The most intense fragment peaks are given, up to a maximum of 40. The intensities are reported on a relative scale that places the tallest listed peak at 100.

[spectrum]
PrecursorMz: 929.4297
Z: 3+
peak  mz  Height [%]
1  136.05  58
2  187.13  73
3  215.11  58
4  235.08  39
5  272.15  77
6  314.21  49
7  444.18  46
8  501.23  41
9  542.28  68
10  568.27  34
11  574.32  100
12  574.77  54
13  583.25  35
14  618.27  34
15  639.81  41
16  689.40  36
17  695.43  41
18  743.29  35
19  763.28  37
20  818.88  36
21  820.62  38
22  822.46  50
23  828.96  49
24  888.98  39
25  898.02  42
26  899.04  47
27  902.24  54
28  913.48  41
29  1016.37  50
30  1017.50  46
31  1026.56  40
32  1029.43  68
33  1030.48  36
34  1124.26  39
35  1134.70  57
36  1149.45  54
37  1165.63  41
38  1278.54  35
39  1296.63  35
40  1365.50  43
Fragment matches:
mz,ion
272.15,y2+
1016.37,y8+
1278.54,y10+
639.81,y10++
1365.50,y11+
1029.43,y18++
215.11,b2+
314.21,b3+
618.27,b12++
187.13,a2+
ID: TLVLSTDPAHSLADSFDMEMSHEPR (strong)
Molecular formula: C118H184N32O42S2
Monoisotopic mass: 2785.2687 Da
Mass error: -0.5 ppm
Intensity explained: 28%
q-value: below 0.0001
Protein match: arsenite-transporting ATPase (Tery_0013, Q11AD6)
Protein's organism: Trichodesmium erythraeum

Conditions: Organism of origin: Trichodesmium erythraeum IMS101. Trichodesmium erythraeum IMS101 was grown under replete, iron-limited, phosphorus-limited and Fe/P co-limited conditions. Cell lines had been selected under 380 or 750 ppm CO2 for about 7 years. The study compares label-free proteomes across nutrient and CO2 treatments with three biological replicates each. Sample conditions: strain: IMS101. Enzyme used for proteolysis: trypsin. Which instrument? Orbitrap Fusion. Fragments were measured at unit resolution, so match them within 0.5 m/z.